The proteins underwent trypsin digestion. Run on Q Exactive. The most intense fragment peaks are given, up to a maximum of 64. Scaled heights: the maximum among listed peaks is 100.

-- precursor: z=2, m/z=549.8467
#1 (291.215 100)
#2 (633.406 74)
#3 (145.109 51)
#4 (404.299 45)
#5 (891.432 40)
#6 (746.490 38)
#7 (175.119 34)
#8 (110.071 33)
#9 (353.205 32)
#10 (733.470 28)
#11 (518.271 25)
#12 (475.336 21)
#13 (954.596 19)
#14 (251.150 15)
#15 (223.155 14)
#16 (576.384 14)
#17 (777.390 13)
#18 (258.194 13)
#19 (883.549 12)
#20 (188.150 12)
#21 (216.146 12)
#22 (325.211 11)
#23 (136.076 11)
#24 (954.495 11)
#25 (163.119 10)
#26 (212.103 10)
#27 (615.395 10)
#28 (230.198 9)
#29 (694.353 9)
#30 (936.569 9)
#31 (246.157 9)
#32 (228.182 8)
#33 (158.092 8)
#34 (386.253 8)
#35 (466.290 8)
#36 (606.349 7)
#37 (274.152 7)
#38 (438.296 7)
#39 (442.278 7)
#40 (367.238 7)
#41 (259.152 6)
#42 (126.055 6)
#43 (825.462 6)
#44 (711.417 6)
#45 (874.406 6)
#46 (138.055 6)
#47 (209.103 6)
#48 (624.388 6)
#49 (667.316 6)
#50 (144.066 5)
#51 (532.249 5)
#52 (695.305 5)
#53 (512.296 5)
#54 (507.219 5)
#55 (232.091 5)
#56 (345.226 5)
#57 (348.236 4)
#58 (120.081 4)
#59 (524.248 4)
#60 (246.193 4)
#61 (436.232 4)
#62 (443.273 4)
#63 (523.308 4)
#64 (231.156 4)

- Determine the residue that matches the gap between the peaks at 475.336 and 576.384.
  The gap is 101.048, which matches threonine (T), residue mass 101.048.

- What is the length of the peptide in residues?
  The peptide has 8 residues.

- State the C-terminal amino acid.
  It is lysine (K).

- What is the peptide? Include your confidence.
  (itraq4)-AHLGTALK(itraq4), confident, 99%

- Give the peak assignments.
  immonium H at 110.07, intact tag at 145.11, a1 at 188.15, b1 at 216.15, internal-HL-CO at 223.16, internal-HL at 251.15, y1 at 291.22, a2 at 325.21, b2 at 353.21, y2 at 404.30, a3 at 438.30, y7(2+) at 442.28, b3 at 466.29, y3 at 475.34, b4 at 523.31, y4 at 576.38, b5-H2O at 606.35, y5-H2O at 615.40, y5 at 633.41, y6 at 746.49, y7 at 883.55